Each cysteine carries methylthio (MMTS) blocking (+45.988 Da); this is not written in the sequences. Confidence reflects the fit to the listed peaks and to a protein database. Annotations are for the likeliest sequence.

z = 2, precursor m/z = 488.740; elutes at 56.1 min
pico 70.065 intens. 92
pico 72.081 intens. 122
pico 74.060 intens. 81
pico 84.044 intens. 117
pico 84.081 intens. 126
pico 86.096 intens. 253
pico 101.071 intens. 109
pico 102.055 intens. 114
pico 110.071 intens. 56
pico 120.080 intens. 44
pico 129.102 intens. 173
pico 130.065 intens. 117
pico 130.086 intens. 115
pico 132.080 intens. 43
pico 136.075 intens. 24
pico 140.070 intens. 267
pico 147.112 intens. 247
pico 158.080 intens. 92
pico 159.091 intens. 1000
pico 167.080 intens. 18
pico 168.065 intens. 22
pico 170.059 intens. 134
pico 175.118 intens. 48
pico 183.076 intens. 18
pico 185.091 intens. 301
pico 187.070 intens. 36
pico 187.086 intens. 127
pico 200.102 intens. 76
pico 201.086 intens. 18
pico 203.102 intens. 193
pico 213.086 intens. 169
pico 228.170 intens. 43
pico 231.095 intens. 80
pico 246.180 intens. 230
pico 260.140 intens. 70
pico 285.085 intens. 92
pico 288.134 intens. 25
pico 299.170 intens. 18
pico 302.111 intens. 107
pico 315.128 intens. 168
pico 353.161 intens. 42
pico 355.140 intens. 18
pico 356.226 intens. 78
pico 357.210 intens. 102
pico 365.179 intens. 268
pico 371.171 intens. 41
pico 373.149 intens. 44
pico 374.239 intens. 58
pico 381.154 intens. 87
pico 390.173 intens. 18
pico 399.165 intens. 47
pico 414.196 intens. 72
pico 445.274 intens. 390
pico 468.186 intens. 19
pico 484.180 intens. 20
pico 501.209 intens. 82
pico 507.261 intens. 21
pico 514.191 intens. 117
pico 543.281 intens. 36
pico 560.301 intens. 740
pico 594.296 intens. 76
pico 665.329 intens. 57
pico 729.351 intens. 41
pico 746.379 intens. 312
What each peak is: 159.091 Imm-W, 560.301 y5, 445.274 y4, 746.379 y6, 365.179 y6-NH3++, 147.112 y1, 246.180 y2, 203.102 a2, 129.102 y1-H2O, 213.086 b2-H2O, 315.128 int. DAQ, 84.081 Imm-K-NH3, 72.081 Imm-V, 84.044 Imm-E-H2O, 514.191 b4-H2O, 130.086 y1-NH3, 102.055 a1, 101.071 Imm-Q, 302.111 int. WD, 357.210 y3-NH3, 501.209 int. WDAQ, 74.060 Imm-T, 231.095 b2, 356.226 y3-H2O, 200.102 int. AQ, 414.196 int. DAQV, 260.140 int. TW-CO, 374.239 y3, 399.165 b3-H2O, 373.149 int. WDA, 228.170 y2-H2O, 729.351 y6-NH3, 187.070 int. DA, 288.134 int. TW, 299.170 int. AQV
What it could be:
1. ETWDAQVK (confident, 99%)
Mods: none
Elemental formula: C43H65N11O15
Calculated mass: 975.4662 Da
Explained intensity: 72%
Cleavages seen: 6 of 7
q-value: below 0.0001
Source protein: Delta(7)-sterol 5(6)-desaturase ERG3 (ERG3, P32353)
Residues: 330-337
Species: Saccharomyces cerevisiae
Precursor neutral mass: 975.465 Da

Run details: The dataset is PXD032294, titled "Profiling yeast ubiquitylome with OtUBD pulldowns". Species of origin: Saccharomyces cerevisiae. Sample details: material: whole cell lysate, affinity pulldown eluate; medium: YPD; time: mid-exponential phase. Protein digestion was performed with trypsin. Spectrometer: Q Exactive.